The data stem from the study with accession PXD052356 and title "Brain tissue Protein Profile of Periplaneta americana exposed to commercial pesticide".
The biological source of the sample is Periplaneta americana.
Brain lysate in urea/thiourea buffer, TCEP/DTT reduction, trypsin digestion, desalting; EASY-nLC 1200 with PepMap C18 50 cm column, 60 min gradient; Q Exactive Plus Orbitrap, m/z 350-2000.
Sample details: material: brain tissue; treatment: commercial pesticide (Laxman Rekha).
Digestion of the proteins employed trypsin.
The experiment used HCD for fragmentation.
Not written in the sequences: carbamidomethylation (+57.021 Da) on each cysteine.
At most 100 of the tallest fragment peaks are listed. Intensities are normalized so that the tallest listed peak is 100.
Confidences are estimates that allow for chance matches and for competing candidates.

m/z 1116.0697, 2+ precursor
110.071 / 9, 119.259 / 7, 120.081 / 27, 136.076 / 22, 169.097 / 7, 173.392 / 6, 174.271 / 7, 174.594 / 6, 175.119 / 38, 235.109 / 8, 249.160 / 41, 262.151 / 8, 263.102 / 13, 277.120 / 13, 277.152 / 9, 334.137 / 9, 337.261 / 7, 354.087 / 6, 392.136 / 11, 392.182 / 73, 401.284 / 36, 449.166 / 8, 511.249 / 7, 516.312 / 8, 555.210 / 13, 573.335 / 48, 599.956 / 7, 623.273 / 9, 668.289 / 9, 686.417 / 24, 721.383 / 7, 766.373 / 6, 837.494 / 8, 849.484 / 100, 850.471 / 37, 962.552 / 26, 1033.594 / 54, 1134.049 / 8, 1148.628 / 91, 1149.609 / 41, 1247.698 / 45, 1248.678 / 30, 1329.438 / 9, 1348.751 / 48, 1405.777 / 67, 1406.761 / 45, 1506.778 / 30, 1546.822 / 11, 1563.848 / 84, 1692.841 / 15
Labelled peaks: 175.119 [y1 +R]; 401.284 [y3 +IL]; 516.312 [y4 +D]; 573.335 [y5 +G]; 686.417 [y6 +L]; 849.484 [y7 +Y]; 962.552 [y8 +I]; 1033.594 [y9 +A]; 1148.628 [y10 +D]; 1247.698 [y11 +V]; 1348.751 [y12 +T]; 1405.777 [y13 +G]; 1563.848 [y15 +GT]; 277.152 [b2 +IY]; 392.182 [b3 +D]; 668.289 [b5 +FE]; 1546.822 [y15-17]; 249.160 [a2]; 235.109 [int DF-28]; 263.102 [int DF]; 334.137 [int FEG]; 449.166 [int DFEG]; 555.210 [int YDFE]; 120.081 [imm(F)]; 136.076 [imm(Y)]
First choice: IYDFEGTGTVDAIYLGDILR (confident, 99%)
Modifications: none
Elemental formula: C102H155N23O33
Theoretical neutral mass: 2230.1158 Da
Error: +4.1 ppm
Intensity explained: 73%
Bonds covered: 15 of 19
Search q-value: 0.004
Observed mass: 2230.125 Da
Cleavage: one end was not made by the enzyme
Stretches of unproven order: I1-Y2, F4-E5, G6-T7